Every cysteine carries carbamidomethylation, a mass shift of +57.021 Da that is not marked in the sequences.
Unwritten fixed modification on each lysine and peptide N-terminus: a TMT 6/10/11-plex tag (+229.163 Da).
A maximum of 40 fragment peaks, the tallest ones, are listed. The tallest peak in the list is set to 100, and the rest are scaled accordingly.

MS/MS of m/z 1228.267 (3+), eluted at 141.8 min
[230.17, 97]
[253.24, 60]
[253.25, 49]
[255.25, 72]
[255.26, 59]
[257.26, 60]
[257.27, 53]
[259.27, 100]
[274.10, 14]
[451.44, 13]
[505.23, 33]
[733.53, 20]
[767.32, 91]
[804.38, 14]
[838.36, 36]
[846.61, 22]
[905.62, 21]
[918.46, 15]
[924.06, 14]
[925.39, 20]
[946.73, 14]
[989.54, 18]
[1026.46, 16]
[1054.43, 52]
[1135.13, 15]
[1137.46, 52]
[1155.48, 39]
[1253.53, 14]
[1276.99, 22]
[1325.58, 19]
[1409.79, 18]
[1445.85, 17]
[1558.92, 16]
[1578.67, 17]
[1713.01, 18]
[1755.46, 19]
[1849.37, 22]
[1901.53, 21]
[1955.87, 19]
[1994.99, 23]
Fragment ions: 733.53 y2 | 846.61 y3 | 505.23 b2 | 767.32 b4 | 838.36 b5 | 925.39 b6 | 1054.43 b7 | 1155.48 b8 | 1325.58 b10 | 1137.46 b8-H2O | 274.10 internal DAS | 230.17 intact tag
First choice: CDFDASETVASDTGFVDVESGSESDLKK
Chance of being right: 0.90
Modifications: only the fixed ones
Formula: C148[13C]12H251N34[15N]3O59S
Calculated mass: 3681.7812 Da
Matched intensity: 38%
Cleavages seen: 9 of 27
Residues the ladder does not order: C1-D2, F3-D4, V9-A10, S11-D25

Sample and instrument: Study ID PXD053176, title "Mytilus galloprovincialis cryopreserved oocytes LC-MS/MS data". Taxonomy: Mytilus galloprovincialis. Experimental condition: material: oocytes; multiplexed conditions: seawater control, DMSO 1.5 M, ethylene glycol 1.5 M, each cryoprotectant with flash freezing or monitored slow freezing; fraction: 3. Peptides were generated by digestion with trypsin. Acquired on LTQ Orbitrap Elite.